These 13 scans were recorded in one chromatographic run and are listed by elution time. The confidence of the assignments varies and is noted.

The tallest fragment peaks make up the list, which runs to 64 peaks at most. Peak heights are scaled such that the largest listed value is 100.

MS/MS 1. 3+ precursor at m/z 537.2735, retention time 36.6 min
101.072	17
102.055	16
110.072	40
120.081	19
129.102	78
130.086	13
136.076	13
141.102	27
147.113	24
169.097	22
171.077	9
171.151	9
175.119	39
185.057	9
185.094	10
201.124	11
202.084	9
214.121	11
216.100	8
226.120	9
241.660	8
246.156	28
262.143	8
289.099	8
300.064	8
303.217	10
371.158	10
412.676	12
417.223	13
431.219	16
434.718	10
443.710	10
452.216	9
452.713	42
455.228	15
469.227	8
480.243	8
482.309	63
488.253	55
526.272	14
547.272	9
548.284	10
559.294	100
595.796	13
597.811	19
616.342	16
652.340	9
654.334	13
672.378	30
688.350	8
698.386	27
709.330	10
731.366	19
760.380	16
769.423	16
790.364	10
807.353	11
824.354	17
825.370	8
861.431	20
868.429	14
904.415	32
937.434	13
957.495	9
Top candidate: no reliable match

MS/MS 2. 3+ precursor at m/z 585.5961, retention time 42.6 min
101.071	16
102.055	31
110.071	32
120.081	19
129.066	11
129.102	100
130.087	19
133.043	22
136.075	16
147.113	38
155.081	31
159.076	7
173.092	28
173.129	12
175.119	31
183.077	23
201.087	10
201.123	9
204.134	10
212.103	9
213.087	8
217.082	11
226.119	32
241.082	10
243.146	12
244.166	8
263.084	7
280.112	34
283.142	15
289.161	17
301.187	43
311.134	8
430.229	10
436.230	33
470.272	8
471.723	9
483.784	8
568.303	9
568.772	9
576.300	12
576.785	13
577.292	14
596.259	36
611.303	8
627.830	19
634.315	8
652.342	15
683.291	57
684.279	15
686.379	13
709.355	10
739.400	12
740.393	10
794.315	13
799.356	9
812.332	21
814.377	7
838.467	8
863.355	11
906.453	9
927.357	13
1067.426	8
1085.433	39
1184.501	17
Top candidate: unknown

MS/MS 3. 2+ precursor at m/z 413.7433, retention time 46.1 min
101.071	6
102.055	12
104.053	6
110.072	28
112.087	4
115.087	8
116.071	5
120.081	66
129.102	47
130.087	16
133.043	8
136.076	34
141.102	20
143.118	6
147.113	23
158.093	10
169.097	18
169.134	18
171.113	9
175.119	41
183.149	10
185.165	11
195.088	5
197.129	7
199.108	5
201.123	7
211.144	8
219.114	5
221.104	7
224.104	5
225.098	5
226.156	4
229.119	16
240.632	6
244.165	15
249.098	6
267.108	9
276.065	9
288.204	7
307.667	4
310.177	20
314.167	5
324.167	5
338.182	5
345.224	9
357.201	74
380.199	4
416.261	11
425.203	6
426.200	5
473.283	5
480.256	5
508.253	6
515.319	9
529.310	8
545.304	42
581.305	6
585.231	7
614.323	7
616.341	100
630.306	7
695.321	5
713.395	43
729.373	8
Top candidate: LPAEQLR
Estimated probability: 0.95
Other possibilities: none found
Mass error: +1.4 ppm | Cleavages seen: 6 of 6
Fragment ions: 101.071 Imm-Q, 102.055 Imm-E, 112.087 Imm-R-NH3, 158.093 y1-NH3, 175.119 y1, 183.149 a2, 211.144 b2, 288.204 y2, 357.201 y6^2, 416.261 y3, 426.200 internal-PAEQ, 545.304 y4, 616.341 y5, 713.395 y6

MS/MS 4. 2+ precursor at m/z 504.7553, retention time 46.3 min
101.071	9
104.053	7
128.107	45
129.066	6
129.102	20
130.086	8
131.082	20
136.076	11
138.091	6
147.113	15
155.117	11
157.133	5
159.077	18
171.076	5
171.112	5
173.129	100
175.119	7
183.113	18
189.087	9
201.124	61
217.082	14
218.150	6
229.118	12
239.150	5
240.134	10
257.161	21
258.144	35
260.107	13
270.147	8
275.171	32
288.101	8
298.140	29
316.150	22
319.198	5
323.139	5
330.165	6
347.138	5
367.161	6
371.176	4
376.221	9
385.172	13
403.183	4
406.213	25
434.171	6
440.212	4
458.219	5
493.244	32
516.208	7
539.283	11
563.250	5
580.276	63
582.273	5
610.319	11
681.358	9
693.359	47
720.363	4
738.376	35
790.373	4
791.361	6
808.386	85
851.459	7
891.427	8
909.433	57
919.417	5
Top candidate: VTDLASM[+15.9949]QK
Estimated probability: 0.95
Other possibilities: none found
Mass error: +0.3 ppm | Cleavages seen: 6 of 8
Fragment ions: 101.071 Imm-Q, 104.053 Imm-M, 129.102 y1-H2O, 130.086 y1-NH3, 131.082 internal-AS-CO, 147.113 y1, 159.077 internal-AS, 173.129 a2, 183.113 b2-H2O, 189.087 internal-TD-CO, 201.124 b2, 217.082 internal-TD, 229.118 internal-DL, 257.161 y2-H2O, 258.144 y2-NH3, 275.171 y2, 298.140 b3-H2O, 316.150 b3, 330.165 internal-TDL, 434.171 internal-ASM[+15.9949]Q, 563.250 y5-NH3, 580.276 y5, 693.359 y6, 790.373 y7-H2O, 791.361 y7-NH3, 808.386 y7, 891.427 y8-H2O, 909.433 y8

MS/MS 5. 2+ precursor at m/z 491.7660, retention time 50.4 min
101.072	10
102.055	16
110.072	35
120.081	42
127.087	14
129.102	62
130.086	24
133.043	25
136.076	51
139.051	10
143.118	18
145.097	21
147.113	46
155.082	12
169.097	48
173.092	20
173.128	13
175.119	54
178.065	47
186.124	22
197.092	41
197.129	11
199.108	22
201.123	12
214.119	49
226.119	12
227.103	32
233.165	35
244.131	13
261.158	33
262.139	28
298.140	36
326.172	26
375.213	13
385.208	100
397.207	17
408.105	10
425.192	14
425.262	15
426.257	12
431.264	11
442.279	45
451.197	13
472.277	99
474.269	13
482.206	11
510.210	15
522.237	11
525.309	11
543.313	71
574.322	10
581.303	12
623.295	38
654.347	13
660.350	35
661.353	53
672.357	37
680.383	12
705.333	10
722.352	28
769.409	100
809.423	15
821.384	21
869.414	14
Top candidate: VNPEAPLDK
Estimated probability: 0.95
Other possibilities: none found
Mass error: +4.4 ppm | Cleavages seen: 6 of 8
Fragment ions: 102.055 Imm-E, 129.102 y1-H2O, 130.086 y1-NH3, 147.113 y1, 186.124 a2, 197.092 b2-NH3, 214.119 b2, 244.131 y2-H2O, 262.139 y2, 298.140 internal-PEA, 326.172 internal-PLD, 385.208 y7^2, 397.207 internal-APLD, 472.277 y4, 525.309 y5-H2O, 543.313 y5, 654.347 y6-H2O, 672.357 y6, 769.409 y7

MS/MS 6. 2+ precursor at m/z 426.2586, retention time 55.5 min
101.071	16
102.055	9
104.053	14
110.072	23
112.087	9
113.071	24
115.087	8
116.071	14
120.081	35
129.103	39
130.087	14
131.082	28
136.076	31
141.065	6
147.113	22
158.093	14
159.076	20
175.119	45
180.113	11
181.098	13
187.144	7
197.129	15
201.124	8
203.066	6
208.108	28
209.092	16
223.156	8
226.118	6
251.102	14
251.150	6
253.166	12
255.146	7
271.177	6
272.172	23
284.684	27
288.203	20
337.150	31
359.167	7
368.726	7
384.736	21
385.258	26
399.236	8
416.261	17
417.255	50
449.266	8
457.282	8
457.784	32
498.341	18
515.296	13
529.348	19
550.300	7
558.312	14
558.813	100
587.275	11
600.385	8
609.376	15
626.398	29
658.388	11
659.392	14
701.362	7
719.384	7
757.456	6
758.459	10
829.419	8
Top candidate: no reliable match

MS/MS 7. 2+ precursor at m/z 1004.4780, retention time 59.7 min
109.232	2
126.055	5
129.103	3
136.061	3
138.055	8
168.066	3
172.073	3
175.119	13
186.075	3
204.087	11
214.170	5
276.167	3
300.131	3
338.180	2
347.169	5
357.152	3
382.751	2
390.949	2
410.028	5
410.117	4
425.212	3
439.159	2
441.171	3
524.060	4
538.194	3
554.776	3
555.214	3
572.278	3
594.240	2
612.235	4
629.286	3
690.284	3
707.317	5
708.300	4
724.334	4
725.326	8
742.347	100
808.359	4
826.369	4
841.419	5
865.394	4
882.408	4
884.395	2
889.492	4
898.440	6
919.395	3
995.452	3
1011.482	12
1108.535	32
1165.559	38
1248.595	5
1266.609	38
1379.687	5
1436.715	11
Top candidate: no peptide assigned

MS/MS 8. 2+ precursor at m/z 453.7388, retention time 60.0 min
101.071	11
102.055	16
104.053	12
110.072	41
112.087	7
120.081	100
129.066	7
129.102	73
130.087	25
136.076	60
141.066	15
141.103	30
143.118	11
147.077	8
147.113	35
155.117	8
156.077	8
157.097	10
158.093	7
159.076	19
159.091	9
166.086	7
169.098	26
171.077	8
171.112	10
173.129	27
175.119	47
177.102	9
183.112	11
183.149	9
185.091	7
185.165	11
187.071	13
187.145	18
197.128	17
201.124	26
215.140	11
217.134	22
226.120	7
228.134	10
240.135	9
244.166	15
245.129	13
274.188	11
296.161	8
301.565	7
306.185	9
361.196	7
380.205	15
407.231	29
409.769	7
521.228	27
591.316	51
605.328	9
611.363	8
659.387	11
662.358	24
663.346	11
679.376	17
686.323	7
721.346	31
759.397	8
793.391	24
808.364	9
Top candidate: FPAPSPYK
Estimated probability: 0.80
Other possibilities: none found
Fragment ions: 120.081 Imm-F, 129.102 y1-H2O, 130.087 y1-NH3, 136.076 Imm-Y, 147.113 y1, 217.134 a2, 245.129 b2, 296.161 y5^2, 380.205 y7^2, 407.231 y3, 591.316 y5, 662.358 y6, 759.397 y7

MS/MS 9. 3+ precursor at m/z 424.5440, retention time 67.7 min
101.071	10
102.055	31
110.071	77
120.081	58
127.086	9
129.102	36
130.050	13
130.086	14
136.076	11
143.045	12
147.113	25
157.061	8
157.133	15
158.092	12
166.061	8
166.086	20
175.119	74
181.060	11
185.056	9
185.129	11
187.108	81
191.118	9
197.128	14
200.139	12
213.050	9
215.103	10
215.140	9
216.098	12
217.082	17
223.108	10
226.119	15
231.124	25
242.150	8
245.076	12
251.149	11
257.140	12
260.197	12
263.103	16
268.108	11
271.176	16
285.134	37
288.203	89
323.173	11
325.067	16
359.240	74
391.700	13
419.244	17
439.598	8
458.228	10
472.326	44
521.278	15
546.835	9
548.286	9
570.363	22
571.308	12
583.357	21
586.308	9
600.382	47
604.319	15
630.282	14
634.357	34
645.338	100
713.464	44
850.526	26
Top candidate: NEVFHPEIMR
Estimated probability: 0.85
Other possibilities: none found
Mass error: -2.1 ppm | Cleavages seen: 5 of 9
Fragment ions: 102.055 Imm-E, 110.071 Imm-H, 120.081 Imm-F, 158.092 y1-NH3, 175.119 y1, 216.098 a2, 323.173 y5^2, 391.700 y6^2, 419.244 y3, 548.286 y4, 645.338 y5

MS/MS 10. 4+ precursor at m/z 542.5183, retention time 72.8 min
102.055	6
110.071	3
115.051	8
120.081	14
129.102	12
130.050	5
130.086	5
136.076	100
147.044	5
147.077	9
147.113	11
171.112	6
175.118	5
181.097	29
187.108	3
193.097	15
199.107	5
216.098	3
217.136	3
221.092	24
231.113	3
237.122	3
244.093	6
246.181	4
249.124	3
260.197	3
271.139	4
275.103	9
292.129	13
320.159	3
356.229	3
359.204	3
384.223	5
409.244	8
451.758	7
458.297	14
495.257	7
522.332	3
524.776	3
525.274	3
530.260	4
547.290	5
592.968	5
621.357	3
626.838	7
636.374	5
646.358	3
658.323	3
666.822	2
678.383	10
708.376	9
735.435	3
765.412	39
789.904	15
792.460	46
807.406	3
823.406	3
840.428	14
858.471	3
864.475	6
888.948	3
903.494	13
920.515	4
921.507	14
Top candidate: GGEFPTYYTHRPESVISAR
Estimated probability: 0.98
Other possibilities: none found
Mass error: -2.5 ppm | Cleavages seen: 9 of 18
Fragment ions: 102.055 Imm-E, 110.071 Imm-H, 115.051 b2, 120.081 Imm-F, 136.076 Imm-Y, 175.118 y1, 216.098 a3, 244.093 b3, 592.968 y15^3, 626.838 y11^2, 708.376 y12^2, 789.904 y13^2, 840.428 y14^2, 858.471 y8, 888.948 y15^2
Likely also present: YQGVNLYVK (2+), giving 147.113 y1, 246.181 y2, 292.129 b2, 409.244 y3, 522.332 y4, 636.374 y5, 735.435 y6, 792.460 y7, 920.515 y8

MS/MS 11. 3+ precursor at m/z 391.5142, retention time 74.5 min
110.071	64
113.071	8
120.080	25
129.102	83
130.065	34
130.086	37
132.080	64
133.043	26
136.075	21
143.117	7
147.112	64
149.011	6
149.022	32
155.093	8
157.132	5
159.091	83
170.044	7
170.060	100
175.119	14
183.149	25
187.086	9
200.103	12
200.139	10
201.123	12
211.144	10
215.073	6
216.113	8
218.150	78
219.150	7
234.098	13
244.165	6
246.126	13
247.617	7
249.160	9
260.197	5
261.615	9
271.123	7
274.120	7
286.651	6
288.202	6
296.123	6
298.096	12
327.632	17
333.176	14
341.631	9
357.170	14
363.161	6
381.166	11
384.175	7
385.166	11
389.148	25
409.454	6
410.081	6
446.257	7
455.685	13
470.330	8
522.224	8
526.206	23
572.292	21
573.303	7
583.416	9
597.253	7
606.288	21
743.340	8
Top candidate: no confident match

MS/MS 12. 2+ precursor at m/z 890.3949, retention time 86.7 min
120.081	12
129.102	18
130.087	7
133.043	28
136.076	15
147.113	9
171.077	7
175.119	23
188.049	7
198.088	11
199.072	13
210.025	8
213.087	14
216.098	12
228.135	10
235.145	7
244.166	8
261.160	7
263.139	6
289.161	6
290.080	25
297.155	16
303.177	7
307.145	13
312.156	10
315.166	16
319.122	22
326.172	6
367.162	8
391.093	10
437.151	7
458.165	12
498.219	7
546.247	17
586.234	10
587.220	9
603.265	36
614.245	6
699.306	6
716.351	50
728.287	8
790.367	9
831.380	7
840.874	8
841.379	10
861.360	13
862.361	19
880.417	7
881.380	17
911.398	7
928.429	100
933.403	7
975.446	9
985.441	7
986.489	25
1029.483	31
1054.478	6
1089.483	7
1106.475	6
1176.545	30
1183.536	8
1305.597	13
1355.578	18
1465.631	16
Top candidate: VPDIGDESSSFEEVNR
Estimated probability: 0.85
Other possibilities: none found
Mass error: -11.6 ppm | Cleavages seen: 8 of 15
Fragment ions: 120.081 Imm-F, 175.119 y1, 289.161 y2, 312.156 b3, 840.874 y15^2, 841.379 y15^2 isotope, 880.417 y7, 1054.478 y9, 1183.536 y10, 1355.578 y12

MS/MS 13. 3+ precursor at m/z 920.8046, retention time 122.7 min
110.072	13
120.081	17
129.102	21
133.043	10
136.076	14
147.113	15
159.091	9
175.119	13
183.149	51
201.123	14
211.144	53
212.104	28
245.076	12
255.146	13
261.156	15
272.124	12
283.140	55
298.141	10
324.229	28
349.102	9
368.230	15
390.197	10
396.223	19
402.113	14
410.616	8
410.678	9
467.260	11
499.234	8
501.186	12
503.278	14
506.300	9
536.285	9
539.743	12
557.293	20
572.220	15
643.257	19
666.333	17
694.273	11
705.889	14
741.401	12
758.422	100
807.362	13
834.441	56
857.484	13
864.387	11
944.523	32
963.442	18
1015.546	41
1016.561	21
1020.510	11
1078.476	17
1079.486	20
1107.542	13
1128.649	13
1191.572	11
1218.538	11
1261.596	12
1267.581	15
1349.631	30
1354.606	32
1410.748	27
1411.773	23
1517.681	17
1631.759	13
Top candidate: GPC[+57.0215]HDGALGVDISAPGGAIASVPNWTLK
Estimated probability: 0.90
Other possibilities: none found
Mass error: +7.9 ppm | Cleavages seen: 9 of 27
Fragment ions: 110.072 Imm-H, 129.102 y1-H2O, 133.043 Imm-C(cam), 147.113 y1, 159.091 Imm-W, 212.104 internal-PGG, 272.124 internal-GVD, 283.140 internal-APGG, 396.223 internal-PGGAI, 467.260 internal-PGGAIA, 705.889 y14^2, 741.401 y15^2, 758.422 y6, 857.484 y7, 944.523 y8, 1015.546 y9, 1107.542 b24^2, 1128.649 y10, 1191.572 b25-H2O^2, 1410.748 y14

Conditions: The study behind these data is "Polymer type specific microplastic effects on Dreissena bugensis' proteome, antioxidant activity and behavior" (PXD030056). The biological source of the sample is Dreissena rostriformis bugensis. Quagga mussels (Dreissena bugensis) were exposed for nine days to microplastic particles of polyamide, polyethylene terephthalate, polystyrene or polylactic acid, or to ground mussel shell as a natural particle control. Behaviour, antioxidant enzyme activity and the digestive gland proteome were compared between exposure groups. Conditions of this sample: material: digestive gland. The peptides result from digestion with trypsin. For these measurements the instrument was Q Exactive HF-X.